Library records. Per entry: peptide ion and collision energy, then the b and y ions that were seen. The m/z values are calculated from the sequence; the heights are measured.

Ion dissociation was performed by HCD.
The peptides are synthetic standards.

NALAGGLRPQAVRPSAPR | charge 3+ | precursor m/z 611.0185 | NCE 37
175.119  28 = y1
186.087  100 = b2
264.150  1 = y5^2
272.172  7 = y2
299.171  56 = b3
343.209  3 = y3
370.208  6 = b4
391.735  2 = y7^2
527.294  53 = y5
539.809  37 = y10^2
617.860  2 = y11^2
652.881  20 = b13^2
674.402  2 = y12^2
701.407  15 = b14^2
702.913  3 = y13^2
731.423  34 = y14^2
744.923  2 = b15^2
753.437  7 = b8
766.942  68 = y15^2
780.442  7 = b16^2
823.484  30 = y16^2
828.968  14 = b17^2
850.489  16 = b9
859.003  6 = y17^2
1078.612  5 = y10

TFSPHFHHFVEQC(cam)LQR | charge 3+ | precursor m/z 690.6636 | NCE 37
175.119  41 = y1
249.123  42 = b2
303.178  11 = y2
576.292  29 = y4
608.798  37 = y9^2
677.328  13 = y10^2
704.351  49 = y5
750.862  11 = y11^2
819.391  10 = y12^2
833.393  90 = y6
854.394  10 = b7
867.918  13 = y13^2
932.462  92 = y7
1079.530  100 = y8
1216.589  83 = y9
1353.648  35 = y10
1500.716  11 = y11

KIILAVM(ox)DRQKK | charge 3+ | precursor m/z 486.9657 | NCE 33
147.113  30 = y1
242.186  13 = b2
275.208  6 = y2
280.187  6 = y4^2
337.701  1 = y5^2
355.270  8 = b3
403.266  1 = y3
411.219  3 = y6^2
460.753  12 = y7^2
468.354  3 = b4
496.271  31 = y8^2
528.815  1 = b9^2
539.392  4 = b5
552.813  58 = y9^2
559.367  13 = y4
592.845  1 = b10^2
609.355  100 = y10^2
638.460  1 = b6
656.892  6 = b11^2
665.897  42 = y11^2
674.394  6 = y5
821.430  9 = y6
920.498  6 = y7
991.535  13 = y8
1104.619  6 = y9
1184.682  1 = b10

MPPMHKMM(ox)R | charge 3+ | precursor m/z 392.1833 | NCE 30
175.119  58 = y1
229.101  10 = b2
326.153  3 = b3
359.678  37 = y5^2
425.198  25 = y6^2
473.725  100 = y7^2
522.251  94 = y8^2
581.290  21 = y4
718.349  23 = y5
849.389  10 = y6
946.442  12 = y7

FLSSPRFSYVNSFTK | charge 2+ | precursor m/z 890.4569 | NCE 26
147.113  34 = y1
248.160  100 = y2
261.160  18 = b2
395.229  15 = y3
482.261  54 = y4
596.304  23 = y5
693.346  31 = b12^2
760.381  22 = y13^2
816.923  29 = y14^2
1184.610  31 = b10
1298.653  30 = b11
1385.685  25 = b12
1532.753  74 = b13